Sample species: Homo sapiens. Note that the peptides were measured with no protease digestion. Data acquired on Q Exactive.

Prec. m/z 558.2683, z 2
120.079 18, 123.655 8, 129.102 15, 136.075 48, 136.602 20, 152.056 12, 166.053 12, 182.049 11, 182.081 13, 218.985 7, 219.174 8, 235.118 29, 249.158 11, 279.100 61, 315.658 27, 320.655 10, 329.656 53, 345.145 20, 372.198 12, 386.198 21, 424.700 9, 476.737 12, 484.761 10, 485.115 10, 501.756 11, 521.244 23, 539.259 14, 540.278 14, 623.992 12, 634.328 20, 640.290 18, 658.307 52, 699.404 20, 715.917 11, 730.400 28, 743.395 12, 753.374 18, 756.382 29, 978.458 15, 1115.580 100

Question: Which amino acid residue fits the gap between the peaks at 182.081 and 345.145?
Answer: The separation is 163.064, consistent with tyrosine (Y) at residue mass 163.063.

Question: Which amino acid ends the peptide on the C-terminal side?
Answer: Tyrosine (Y).

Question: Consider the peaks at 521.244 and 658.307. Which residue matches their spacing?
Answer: The spacing comes out at 137.063. That corresponds to histidine (H), residue mass 137.059.

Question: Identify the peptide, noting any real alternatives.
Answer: HPTQGHLYY, 99%

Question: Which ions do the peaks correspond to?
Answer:
  136.075 Y immonium
  182.081 y1+
  235.118 b2+
  320.655 b6-H2O++
  329.656 b6++
  345.145 y2+
  386.198 b7++
  521.244 b5+
  634.328 int. PTQGHL
  640.290 b6-H2O+
  658.307 b6+
  753.374 b7-H2O+
  978.458 y8+

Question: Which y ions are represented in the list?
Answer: y1, y2 and y8.

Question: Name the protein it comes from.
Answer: Transcriptional-regulating factor 1 (TRERF1, Q96PN7), residues 226 to 234.